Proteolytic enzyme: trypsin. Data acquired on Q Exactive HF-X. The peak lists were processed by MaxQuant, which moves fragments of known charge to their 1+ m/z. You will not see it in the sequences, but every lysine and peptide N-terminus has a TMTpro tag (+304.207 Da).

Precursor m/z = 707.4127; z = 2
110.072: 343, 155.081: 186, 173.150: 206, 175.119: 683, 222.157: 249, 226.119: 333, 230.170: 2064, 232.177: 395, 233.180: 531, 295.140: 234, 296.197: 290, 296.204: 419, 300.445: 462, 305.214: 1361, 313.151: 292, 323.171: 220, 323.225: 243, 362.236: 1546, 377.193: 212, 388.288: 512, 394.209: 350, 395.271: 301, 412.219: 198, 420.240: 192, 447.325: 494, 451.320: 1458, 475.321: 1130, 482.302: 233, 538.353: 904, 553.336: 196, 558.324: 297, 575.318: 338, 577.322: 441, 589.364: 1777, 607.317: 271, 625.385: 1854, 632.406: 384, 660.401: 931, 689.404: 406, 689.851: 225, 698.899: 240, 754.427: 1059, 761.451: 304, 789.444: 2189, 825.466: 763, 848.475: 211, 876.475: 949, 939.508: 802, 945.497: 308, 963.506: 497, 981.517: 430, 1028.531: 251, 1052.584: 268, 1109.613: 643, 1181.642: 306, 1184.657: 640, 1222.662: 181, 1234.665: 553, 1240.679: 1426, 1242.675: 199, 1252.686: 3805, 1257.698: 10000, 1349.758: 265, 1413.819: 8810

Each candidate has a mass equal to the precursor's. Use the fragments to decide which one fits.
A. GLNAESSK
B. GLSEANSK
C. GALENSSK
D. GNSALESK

A fits best. b and y ions with a match: 14 for A, 8 for B, 8 for C and 6 for D.

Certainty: 0.99
Fragment matches:
- 451.320: y1
- 538.353: y2
- 625.385: y3
- 754.427: y4
- 825.466: y5
- 939.508: y6
- 1052.584: y7
- 362.236: b1
- 475.321: b2
- 589.364: b3
- 660.401: b4
- 789.444: b5
- 876.475: b6
- 963.506: b7
- 945.497: b7-H2O
- 447.325: a2
- 632.406: a4
- 761.451: a5
- 848.475: a6
- 698.899: p-NH3(2+)
- 1413.819: p
- 305.214: cleaved tag